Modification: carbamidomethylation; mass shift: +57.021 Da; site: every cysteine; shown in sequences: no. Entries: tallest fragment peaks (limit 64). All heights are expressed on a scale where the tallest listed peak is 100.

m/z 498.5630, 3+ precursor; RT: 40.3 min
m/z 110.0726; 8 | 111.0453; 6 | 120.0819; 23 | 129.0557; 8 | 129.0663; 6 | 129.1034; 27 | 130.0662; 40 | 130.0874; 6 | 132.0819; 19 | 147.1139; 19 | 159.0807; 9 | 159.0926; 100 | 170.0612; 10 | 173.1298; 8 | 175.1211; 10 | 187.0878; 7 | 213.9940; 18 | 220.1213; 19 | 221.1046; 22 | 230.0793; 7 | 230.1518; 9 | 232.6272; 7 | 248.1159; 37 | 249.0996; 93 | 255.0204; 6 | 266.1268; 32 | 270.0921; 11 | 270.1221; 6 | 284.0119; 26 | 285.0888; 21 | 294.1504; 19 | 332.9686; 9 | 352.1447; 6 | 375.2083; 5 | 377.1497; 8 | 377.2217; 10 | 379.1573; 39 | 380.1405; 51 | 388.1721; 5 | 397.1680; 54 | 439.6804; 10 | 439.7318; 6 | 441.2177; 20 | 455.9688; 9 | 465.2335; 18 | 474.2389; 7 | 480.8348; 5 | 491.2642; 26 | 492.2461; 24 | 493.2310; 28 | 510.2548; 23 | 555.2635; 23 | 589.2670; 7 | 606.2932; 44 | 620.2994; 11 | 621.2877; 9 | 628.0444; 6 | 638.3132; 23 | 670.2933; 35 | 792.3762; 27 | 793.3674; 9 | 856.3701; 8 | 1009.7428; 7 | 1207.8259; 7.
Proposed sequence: QHMLQWDNFM[Oxidation]K
Assignment confidence: 99%
Alternative assignments: nothing close
Mods: oxidation on M10
Elemental formula: C66H96N18O18S2
Calculated mass: 1492.6591 Da
Bonds covered: 9 of 10
From protein: Biogenesis of lysosome-related organelles complex 1 subunit 5 (BLOC1S5, Q8TDH9)
Protein positions: 140-150
Precursor neutral mass: 1492.667 Da
Matched peaks: y1+ +K = 147.1139, y2+ +M[Oxidation] = 294.1504, y3+ +F = 441.2177, y4+ +N = 555.2635, y5+ +D = 670.2933, y6+ +W = 856.3701, b2+ +QH = 266.1268, b3+ +M = 397.1680, b4+ +L = 510.2548, b5+ +Q = 638.3132, y1-H2O+ = 129.1034, y1-NH3+ = 130.0874, y2-CH4SO+ = 230.1518, y3-CH4SO+ = 377.2217, y4-CH4SO+ = 491.2642, y5-CH4SO+ = 606.2932, y6-CH4SO+ = 792.3762, b2-H2O+ = 248.1159, b2-NH3+ = 249.0996, b3-H2O+ = 379.1573, b3-NH3+ = 380.1405, b4-H2O+ = 492.2461, b4-NH3+ = 493.2310, b5-H2O+ = 620.2994, b5-NH3+ = 621.2877, int DN = 230.0793, int DNF = 377.1497, Imm-H = 110.0726, Imm-F = 120.0819, Imm-W = 159.0926

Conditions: organism=Homo sapiens. The peptides result from digestion with trypsin. Fragment ions were generated by HCD.